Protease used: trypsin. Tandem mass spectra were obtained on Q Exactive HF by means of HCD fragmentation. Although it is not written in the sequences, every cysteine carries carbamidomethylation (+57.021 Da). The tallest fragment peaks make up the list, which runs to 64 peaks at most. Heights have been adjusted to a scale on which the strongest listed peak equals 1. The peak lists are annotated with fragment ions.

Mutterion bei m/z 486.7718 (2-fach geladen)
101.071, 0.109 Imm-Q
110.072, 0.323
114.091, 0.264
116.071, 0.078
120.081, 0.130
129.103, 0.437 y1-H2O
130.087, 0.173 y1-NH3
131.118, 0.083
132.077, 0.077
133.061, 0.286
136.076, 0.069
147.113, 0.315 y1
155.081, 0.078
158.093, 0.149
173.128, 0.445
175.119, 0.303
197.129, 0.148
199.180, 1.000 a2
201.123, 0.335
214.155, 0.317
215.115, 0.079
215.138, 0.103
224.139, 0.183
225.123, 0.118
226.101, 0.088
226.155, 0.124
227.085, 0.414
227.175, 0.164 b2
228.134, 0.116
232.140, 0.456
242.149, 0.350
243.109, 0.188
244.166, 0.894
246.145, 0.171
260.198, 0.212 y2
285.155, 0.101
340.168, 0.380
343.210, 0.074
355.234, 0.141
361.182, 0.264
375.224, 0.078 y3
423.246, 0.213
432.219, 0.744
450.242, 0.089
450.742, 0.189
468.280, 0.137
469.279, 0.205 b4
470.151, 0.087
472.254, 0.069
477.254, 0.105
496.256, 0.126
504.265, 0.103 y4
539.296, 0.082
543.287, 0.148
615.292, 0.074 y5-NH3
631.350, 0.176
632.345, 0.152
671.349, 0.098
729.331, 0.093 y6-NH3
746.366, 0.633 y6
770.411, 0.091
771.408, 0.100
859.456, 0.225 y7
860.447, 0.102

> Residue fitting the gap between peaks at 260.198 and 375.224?
That is a gap of 115.026, so it matches aspartate (D) (residue mass 115.027).

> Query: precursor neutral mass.
M = (m/z − 1.00728) × 2 = 971.529 Da.

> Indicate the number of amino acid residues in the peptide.
8 residues.

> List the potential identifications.
IINQEDLK
Probability correct: 99%

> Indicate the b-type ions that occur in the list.
b2 and b4.

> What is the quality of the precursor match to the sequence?
Computed m/z 486.7717, giving +0.3 ppm error.